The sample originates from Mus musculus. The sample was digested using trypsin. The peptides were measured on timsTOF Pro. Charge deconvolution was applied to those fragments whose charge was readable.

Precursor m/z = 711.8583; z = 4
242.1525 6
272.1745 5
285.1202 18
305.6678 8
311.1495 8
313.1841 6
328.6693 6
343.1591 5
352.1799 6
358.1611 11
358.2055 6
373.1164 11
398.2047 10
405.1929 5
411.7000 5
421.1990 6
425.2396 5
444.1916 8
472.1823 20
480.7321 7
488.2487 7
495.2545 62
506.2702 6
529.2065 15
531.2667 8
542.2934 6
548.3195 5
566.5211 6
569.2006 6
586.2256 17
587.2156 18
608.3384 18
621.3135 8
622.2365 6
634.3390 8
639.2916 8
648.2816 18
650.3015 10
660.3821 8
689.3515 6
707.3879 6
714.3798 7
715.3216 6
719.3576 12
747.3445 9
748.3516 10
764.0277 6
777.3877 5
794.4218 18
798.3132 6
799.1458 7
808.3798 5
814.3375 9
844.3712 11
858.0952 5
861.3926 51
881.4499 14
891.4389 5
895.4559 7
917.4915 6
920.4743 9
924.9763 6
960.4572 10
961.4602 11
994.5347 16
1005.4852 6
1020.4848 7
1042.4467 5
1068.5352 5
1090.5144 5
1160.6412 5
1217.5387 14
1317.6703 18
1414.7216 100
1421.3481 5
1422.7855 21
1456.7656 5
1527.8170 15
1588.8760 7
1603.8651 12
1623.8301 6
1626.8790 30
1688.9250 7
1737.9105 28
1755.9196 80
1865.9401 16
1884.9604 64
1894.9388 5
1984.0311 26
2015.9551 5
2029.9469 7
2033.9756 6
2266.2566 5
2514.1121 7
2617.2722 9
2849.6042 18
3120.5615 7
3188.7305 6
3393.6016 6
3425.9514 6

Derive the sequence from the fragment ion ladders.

The precursor has m/z 711.8583 and charge 4+, which gives a neutral mass of 2843.404 Da.

The y-ion series, read from the C-terminus, with a start of 19.018 (water plus a proton):
y2 285.1202: +266.1024 = possibly E + H (order not shown)
y3 398.2047: +113.0845 = L/I
y4 495.2545: +97.0498 = P
y5 608.3384: +113.0839 = L/I
y6 794.4218: +186.0834 = W
y7 881.4499: +87.0281 = S
y8 994.5347: +113.0848 = L/I
y10 1317.6703: +323.1356 = possibly H + W (order not shown)
y11 1414.7216: +97.0513 = P
y12 1527.8170: +113.0954 = L/I
y13 1626.8790: +99.0620 = V
y14 1755.9196: +129.0406 = E
y15 1884.9604: +129.0408 = E
y16 1984.0311: +99.0707 = V
The last y ion falls 860.38 short of MH+, which corresponds to a gap (residues unknown)

b ions, from the N-terminus, starting at a proton (1.007):
b 488.2487: +487.2414 = a gap (residues unknown)
b 648.2816: +160.0329 = C(+57.02)
b 747.3445: +99.0629 = V
b 861.3926: +114.0481 = N
b 960.4572: +99.0646 = V

So far the sequence reads [487.2414 Da]C(+57.02)VNVEEVLP[323.1356 Da]LSWLPL[266.1024 Da], with masses in place of the unread parts. Leu and Ile weigh the same, so both are written L.

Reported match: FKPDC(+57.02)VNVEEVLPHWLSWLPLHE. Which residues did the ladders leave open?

487.2414: FKPD, 487.243 by calculation
323.1356: HW, 323.138 by calculation
266.1024: HE, 266.102 by calculation
Total: 2843.411 Da calculated, 2843.404 Da from the precursor.

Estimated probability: 0.99
Peaks accounted for: y11 1414.72 | y14 1755.92 | y15 1884.96 | y4 495.25 | b7 861.39 | y13 1626.88 | y14-H2O 1737.91 | y16 1984.03 | internal PDC(+57.02)V 472.18 | y6 794.42 | y5 608.34 | b5 648.28 | y10 1317.67 | y2 285.12 | internal PDC(+57.02)VN 586.23 | y8 994.53 | y12 1527.82 | y7 881.45 | a6 719.36 | b7-NH3 844.37 | internal VEE 358.16 | b8 M+1 961.46 | internal PDC(+57.02) 373.12 | y3 398.20 | b11-H2O++ 650.30 | b8 960.46 | b6 747.34 | internal PHWLS 621.31 | b8++ 480.73 | b4 488.25 | internal VNV 313.18 | internal PHW 421.20 | b17-NH3 2033.98 | internal NVE 343.16